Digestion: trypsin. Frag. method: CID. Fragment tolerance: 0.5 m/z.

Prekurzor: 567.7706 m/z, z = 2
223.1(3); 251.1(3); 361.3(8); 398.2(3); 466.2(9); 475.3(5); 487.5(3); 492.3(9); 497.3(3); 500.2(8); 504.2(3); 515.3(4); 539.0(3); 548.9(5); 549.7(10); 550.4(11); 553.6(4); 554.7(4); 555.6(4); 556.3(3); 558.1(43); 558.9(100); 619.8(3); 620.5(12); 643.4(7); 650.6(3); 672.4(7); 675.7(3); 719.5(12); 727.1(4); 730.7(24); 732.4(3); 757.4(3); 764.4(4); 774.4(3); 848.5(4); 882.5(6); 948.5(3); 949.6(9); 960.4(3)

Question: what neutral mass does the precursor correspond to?
The m/z less the proton mass (1.00728), all multiplied by 2, is 1133.527 Da.

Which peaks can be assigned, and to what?
y2: 361.3
y3: 492.3
y4: 620.5
y5: 719.5
y6: 848.5
y7: 949.6
b5: 515.3
b6: 643.4
b7: 774.4
b8: 960.4
y7-H2O++: 466.2
b4-H2O: 398.2
b5-H2O: 497.3
b7-NH3: 757.4
precursor-H2O++: 558.9

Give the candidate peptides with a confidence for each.
ANTEVQMWR (confidence 0.99)

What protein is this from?
Paramyosin (CGI_10025110, K1R1B3), residues 381 to 389.

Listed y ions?
y2, y3, y4, y5, y6 and y7.

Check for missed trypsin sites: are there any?
None present.